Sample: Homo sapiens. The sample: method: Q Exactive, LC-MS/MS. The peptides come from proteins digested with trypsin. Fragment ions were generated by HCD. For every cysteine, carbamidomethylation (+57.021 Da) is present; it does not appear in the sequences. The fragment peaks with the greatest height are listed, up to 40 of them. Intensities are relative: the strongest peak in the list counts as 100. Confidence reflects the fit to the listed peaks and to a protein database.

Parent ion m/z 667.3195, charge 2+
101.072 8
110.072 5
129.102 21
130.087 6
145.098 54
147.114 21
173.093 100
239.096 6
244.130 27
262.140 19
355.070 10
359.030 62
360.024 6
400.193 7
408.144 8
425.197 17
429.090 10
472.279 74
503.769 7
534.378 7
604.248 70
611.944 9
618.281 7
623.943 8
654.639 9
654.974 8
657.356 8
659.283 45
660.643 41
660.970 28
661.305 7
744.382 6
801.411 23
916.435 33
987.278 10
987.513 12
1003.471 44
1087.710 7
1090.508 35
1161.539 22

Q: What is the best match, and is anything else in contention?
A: TAASSN[Deamidated]GSGQPLDK - 0.99

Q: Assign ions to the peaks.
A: Q immonium (101.072) | y1-H2O+ (129.102) | y1-NH3+ (130.087) | a2+ (145.098) | y1+ (147.114) | b2+ (173.093) | b3+ (244.130) | y2+ (262.140) | y4+ (472.279) | y6+ (657.356) | y7+ (744.382) | y8+ (801.411) | y9+ (916.435) | y10+ (1003.471) | y11+ (1090.508) | y12+ (1161.539)

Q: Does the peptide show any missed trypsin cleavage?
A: No, none.

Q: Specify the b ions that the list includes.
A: b2 and b3.